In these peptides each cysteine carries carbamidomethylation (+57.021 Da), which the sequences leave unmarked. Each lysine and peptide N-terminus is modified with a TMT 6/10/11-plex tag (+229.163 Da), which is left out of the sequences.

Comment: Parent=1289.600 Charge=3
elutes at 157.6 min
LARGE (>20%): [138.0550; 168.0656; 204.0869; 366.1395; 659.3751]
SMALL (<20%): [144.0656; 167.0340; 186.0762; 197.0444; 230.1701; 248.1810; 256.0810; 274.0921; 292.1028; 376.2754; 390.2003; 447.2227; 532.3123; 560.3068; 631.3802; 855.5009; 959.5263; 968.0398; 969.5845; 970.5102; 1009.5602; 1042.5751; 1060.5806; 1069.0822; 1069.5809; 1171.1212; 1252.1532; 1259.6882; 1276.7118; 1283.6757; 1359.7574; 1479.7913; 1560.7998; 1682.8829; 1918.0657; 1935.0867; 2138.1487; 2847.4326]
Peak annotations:
376.2754,y1
1276.7118,y9
390.2003,b1
447.2227,b2
560.3068,b3
659.3751,b4
855.5009,b6
1259.6882,y9-17
532.3123,a3
631.3802,a4
138.0550,HexNAc fragment oxonium
144.0656,HexNAc fragment oxonium
168.0656,HexNAc-2H2O oxonium
186.0762,HexNAc-H2O oxonium
204.0869,HexNAc oxonium
366.1395,HexHexNAc oxonium
968.0398,Y0^2+
1069.5809,Y1^2+
1171.1212,Y2^2+
1252.1532,Y3^2+
1935.0867,Y0
2138.1487,Y1
230.1701,intact tag
Ranking:
1) CGLVPVLAENYNK with an N-glycan of about 1931 Da, composition not settled, taking the precursor as the M+1 isotope peak, 0.90

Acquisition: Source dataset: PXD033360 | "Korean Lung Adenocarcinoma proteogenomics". Species: Homo sapiens. Sample details: material: lung tissue; clinical group: never-smoker lung adenocarcinoma without EGFR or ALK alteration; extract: tryptic peptides, high-pH reversed-phase fraction, global proteome; fraction: 2. The protease used was trypsin. How were the spectra acquired? On Q Exactive, using HCD.